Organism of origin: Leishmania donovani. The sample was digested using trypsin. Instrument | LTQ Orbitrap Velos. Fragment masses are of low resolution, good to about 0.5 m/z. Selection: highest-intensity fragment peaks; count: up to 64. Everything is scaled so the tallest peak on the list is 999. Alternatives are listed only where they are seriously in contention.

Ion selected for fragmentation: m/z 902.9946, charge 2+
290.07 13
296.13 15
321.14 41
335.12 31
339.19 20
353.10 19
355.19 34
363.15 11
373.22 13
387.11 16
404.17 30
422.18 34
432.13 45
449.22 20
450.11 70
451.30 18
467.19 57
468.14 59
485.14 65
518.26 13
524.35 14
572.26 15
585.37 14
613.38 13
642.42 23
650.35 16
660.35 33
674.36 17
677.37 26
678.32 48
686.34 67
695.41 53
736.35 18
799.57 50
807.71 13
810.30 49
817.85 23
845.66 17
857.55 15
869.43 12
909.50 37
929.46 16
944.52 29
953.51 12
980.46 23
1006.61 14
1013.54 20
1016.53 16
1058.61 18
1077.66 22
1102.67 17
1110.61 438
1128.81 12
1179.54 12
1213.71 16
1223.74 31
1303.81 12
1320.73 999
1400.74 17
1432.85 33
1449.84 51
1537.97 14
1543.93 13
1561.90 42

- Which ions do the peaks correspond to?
  686.34 is y6 | 799.57 is y7 | 450.11 is y8(2+) | 1110.61 is y10 | 1223.74 is y11 | 1320.73 is y12 | 1449.84 is y13 | 485.14 is b5 | 695.41 is b7 | 1561.90 is b15 | 355.19 is y3-18 | 467.19 is b5-18 | 468.14 is b5-17 | 677.37 is b7-18 | 678.32 is b7-17

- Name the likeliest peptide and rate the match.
  - NGPSEPLPDVITVIEPK (confidence 99%)

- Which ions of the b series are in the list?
  b5, b7 and b15.

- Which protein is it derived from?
  40S ribosomal protein S3 (CGC21_1475, A0A504XGS2), residues 432 to 448 (shared; other genes: 3).

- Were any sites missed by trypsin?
  The peptide contains none.